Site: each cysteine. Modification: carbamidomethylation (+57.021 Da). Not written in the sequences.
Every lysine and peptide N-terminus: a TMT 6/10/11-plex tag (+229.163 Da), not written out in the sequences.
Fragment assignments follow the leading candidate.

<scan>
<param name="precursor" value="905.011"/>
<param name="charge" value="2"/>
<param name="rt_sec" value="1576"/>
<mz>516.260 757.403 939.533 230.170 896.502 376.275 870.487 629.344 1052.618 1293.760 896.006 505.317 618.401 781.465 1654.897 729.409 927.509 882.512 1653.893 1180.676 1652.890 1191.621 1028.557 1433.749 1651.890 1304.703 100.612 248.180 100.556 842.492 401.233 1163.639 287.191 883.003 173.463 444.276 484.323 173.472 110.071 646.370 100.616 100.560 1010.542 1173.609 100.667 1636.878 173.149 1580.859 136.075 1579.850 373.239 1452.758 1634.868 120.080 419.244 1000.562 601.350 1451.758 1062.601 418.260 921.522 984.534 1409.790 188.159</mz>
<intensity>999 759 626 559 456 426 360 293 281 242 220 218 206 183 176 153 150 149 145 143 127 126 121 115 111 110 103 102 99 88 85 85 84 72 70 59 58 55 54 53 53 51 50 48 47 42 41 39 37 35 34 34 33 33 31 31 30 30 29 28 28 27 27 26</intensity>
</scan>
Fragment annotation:
ion	m/z
y1+	376.28
y2+	505.32
y3+	618.40
y4+	781.47
y5+	882.51
y6+	939.53
y7+	1052.62
y8+	1180.68
y9+	1293.76
b1+	287.19
b2+	401.23
b3+	516.26
b4+	629.34
b5+	757.40
b6+	870.49
b7+	927.51
b8+	1028.56
b9+	1191.62
b10+	1304.70
b11+	1433.75
y6-H2O+	921.52
y8-NH3+	1163.64
b8-H2O+	1010.54
b9-H2O+	1173.61
a2+	373.24
a4+	601.35
a5+	729.41
a6+	842.49
a8+	1000.56
parent-H2O++	896.01
parent-NH3++	896.50
immonium Y	136.08
whole tag	230.17
Matches:
#1 GNDLQIGTYLEK: secure
Formula: C75[13C]8H135N17[15N]2O25
Calculated monoisotopic mass: 1808.0086 Da
Intensity explained: 80%
Protein match: NADH-ubiquinone oxidoreductase 78 kDa subunit, mitochondrial (CTHT_0005960, G0RYA1)
Order not shown by the fragments: none

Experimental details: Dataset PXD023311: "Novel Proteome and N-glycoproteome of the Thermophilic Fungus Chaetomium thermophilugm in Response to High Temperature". The sample under study is from Thermochaetoides thermophila. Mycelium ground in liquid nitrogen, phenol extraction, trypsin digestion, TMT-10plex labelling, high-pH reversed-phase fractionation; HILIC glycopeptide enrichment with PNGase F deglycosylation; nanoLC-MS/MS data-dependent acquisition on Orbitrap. The protein sample was treated with trypsin for digestion. Precursors were fragmented using HCD; instrument: Q Exactive Plus.